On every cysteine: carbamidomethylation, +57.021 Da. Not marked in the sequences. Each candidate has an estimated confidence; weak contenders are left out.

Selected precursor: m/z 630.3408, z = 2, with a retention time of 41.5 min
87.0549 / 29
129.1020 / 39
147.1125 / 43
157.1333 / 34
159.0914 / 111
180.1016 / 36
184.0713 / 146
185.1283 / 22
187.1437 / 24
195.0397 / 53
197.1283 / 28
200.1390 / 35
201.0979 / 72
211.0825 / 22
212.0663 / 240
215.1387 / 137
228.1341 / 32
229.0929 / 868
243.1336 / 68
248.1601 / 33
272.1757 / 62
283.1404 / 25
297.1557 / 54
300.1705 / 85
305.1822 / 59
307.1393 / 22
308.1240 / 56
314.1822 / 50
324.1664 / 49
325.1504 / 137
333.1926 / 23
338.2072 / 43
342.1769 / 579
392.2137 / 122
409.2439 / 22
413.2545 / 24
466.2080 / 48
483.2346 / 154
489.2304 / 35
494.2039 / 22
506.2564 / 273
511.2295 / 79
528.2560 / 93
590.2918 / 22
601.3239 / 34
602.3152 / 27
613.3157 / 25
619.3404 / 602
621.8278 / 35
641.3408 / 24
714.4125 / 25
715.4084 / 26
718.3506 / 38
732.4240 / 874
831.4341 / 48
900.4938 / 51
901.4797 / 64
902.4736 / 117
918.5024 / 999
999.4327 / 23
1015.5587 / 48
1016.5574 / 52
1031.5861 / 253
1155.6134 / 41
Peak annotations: 87.05 a1; 129.10 y1-H2O; 147.11 y1; 159.09 imm(W); 200.14 internal NL-CO; 201.10 a2; 211.08 b2-H2O; 212.07 b2-NH3; 228.13 internal NL; 229.09 b2; 248.16 y2; 272.18 internal LW-CO; 300.17 internal LW; 305.18 y3; 314.18 a3; 324.17 b3-H2O; 325.15 b3-NH3; 342.18 b3; 392.21 y4; 413.25 internal LWI; 489.23 y5-NH3; 506.26 y5; 511.23 b4-NH3; 528.26 b4; 601.32 y6-H2O; 602.32 y6-NH3; 619.34 y6; 621.83 parent-NH3^2+; 641.34 b5; 714.41 y7-H2O; 732.42 y7; 900.49 y8-H2O; 901.48 y8-NH3; 918.50 y8; 1031.59 y9
Candidate: NNLWILNSGTK
Est. probability: 99%
Could also be: nothing close
Modifications: none
Elemental formula: C56H90N16O17
Mass error: +0.0 ppm
Matched intensity: 81%
Cleavages seen: 9 of 10
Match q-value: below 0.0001
Observed mass: 1258.667 Da

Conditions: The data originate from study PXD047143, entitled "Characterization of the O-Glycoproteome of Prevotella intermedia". Biological source: Prevotella intermedia ATCC 25611 = DSM 20706. Proteolysis was carried out with trypsin. Data were collected on Orbitrap Fusion Lumos.